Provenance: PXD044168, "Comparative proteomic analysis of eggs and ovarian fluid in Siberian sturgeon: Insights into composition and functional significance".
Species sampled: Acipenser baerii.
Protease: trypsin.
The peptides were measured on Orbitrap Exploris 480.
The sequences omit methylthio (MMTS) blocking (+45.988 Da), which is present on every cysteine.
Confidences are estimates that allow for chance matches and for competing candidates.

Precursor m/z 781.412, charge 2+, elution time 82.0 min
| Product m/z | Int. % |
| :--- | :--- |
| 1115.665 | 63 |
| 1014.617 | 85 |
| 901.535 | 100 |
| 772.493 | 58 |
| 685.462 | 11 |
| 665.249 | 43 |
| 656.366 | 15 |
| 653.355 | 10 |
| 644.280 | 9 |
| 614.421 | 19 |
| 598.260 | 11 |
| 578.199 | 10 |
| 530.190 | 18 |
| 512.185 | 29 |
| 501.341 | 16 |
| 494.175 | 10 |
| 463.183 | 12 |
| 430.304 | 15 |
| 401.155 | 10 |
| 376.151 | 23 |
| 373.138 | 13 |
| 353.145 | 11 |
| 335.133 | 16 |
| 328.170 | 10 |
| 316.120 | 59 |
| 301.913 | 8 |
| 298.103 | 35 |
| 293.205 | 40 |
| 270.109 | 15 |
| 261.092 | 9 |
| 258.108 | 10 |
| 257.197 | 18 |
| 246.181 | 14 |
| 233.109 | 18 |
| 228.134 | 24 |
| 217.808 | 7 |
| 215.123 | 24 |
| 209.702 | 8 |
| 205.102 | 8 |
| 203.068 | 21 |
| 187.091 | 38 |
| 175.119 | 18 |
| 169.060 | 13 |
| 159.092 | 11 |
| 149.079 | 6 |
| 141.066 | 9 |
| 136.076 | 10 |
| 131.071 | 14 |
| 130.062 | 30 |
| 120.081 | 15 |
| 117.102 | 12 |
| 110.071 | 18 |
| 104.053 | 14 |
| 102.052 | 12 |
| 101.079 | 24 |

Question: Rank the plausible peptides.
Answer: EGEMTLESALALAVK
Estimated confidence: 99%
Alternative assignments: none

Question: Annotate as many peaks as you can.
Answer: 104.053: Imm-M | 169.060: b2-H2O | 246.181: y2 | 261.092: internal EM | 298.103: b3-H2O | 430.304: y4 | 501.341: y5 | 530.190: b5-H2O | 614.421: y6 | 685.462: y7 | 772.493: y8 | 901.535: y9 | 1014.617: y10 | 1115.665: y11